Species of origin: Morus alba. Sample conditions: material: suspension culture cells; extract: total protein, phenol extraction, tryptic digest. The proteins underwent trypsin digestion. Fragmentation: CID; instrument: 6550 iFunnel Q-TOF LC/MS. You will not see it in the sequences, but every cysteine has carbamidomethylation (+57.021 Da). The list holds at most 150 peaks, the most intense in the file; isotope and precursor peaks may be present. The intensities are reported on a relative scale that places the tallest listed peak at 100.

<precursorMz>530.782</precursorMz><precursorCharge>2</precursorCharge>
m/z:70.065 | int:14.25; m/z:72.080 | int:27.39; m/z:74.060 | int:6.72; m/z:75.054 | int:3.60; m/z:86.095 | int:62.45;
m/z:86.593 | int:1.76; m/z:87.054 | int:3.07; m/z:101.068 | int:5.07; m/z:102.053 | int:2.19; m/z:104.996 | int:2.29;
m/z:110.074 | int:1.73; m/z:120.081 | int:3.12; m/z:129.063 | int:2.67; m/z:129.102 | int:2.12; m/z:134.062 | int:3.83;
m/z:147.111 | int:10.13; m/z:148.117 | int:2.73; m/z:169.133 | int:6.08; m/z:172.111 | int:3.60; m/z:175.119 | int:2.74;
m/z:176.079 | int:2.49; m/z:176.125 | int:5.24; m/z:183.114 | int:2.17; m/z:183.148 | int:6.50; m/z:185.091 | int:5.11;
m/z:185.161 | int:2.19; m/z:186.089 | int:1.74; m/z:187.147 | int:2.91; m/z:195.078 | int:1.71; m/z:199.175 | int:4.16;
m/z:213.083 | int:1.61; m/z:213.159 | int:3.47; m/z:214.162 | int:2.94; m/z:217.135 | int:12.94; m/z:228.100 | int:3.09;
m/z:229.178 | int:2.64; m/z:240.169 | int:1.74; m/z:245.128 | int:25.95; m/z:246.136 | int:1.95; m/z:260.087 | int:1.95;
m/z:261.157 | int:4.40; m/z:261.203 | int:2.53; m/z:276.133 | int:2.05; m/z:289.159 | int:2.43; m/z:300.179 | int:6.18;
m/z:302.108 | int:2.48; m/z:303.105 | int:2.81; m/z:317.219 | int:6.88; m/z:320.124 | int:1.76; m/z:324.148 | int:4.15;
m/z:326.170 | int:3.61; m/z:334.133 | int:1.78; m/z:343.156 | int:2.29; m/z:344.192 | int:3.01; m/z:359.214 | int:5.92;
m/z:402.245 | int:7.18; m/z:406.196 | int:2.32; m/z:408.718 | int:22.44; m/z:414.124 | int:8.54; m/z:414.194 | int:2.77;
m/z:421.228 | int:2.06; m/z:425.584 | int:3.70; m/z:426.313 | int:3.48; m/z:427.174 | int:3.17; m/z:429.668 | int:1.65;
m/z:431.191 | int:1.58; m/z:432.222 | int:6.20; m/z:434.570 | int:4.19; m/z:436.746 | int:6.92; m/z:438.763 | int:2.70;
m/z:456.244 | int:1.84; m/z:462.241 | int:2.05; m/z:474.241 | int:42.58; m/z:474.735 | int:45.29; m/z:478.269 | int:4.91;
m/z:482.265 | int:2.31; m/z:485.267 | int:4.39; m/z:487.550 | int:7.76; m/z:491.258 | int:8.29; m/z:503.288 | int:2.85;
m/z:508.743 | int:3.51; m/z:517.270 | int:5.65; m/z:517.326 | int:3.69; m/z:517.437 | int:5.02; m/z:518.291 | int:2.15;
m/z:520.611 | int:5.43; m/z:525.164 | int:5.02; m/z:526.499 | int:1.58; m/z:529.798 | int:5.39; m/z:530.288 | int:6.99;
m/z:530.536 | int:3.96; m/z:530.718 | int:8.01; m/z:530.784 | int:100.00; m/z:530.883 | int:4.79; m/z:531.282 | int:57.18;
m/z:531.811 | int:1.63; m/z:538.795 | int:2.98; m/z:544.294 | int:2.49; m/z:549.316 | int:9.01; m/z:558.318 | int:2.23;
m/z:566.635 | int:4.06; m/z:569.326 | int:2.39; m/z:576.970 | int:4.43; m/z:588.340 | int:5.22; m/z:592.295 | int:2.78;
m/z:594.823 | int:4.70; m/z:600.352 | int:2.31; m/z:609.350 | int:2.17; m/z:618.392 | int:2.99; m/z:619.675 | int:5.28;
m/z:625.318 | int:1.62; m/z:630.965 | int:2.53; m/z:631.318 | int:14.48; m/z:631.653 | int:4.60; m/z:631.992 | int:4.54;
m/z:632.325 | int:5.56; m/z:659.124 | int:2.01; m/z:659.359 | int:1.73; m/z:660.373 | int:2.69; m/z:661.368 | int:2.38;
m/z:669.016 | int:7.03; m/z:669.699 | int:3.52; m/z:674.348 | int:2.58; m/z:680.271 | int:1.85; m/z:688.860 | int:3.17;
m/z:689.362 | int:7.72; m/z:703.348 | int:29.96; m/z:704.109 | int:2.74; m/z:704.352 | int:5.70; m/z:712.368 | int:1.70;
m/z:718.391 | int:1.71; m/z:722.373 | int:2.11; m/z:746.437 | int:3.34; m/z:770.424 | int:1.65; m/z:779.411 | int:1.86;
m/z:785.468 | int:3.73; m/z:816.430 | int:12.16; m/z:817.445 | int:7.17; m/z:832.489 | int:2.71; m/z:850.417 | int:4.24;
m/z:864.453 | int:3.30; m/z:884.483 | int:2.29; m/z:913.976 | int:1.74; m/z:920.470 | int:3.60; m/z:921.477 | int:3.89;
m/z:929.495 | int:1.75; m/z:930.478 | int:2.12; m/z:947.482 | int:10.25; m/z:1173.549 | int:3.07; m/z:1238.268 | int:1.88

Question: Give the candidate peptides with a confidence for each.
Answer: LMIWDLNR
P(correct): 99%
Competing matches: none in contention

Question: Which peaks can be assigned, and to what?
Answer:
m/z 175.12: y1
m/z 289.16: y2
m/z 402.25: y3
m/z 517.27: y4
m/z 703.35: y5
m/z 816.43: y6
m/z 408.72: y6 2+
m/z 947.48: y7
m/z 474.24: y7 2+
m/z 245.13: b2
m/z 544.29: b4
m/z 217.14: a2
m/z 530.78: prec 2+
m/z 343.16: int. DLN
m/z 86.10: imm(L/I)
m/z 87.05: imm(N)
m/z 531.28: prec 2+ M+1
m/z 704.35: y5 M+1

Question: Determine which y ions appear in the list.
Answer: y1, y2, y3, y4, y5, y6 and y7.

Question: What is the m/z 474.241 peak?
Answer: Peak m/z 474.241 -> y7 2+: the last 7 residues (MIWDLNR), charge 2+.